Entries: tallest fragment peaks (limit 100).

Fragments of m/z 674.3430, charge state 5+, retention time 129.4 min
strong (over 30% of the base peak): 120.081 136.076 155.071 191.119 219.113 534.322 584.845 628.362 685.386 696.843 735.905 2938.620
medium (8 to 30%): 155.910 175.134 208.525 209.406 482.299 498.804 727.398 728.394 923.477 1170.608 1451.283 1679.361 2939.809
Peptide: AFAM(+15.99)IIDKLEEDISSSMTNSTAASRPPVTLR (confidence 85%); AFAMIIDKLEEDISSSM(+15.99)TNSTAASRPPVTLR (confidence 5%)
These differ only in where the modification sits.
Modified residues: oxidation on M4
Molecular formula: C143H239N39O50S2
Theoretical neutral mass: 3366.6799 Da
Error: -0.4 ppm
Share of listed intensity explained: 59%
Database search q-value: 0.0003
Species: Homo sapiens
Residues whose order the peaks leave open: A1-F2, A3-D12, I13-M17, A23-R31
Assigned peaks (top candidate): 498.804 y9^2+ | 534.322 y10^2+ | 584.845 y11^2+ | 628.362 y12^2+ | 685.386 y13^2+ | 735.905 y14^2+ | 219.113 b2 | 696.843 b12^2+ | 727.398 y14-NH3^2+ | 191.119 a2 | 120.081 immonium F

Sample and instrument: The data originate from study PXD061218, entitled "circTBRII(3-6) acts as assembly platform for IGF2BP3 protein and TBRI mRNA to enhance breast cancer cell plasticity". Species: Homo sapiens. Sample conditions: strain: MDA-MB-231; material: cell lysate; extract: RNA pull-down with biotinylated antisense probe, on-bead tryptic digest. Digest: trypsin. For these measurements the instrument was Orbitrap Exploris 480 and fragmentation was done by HCD.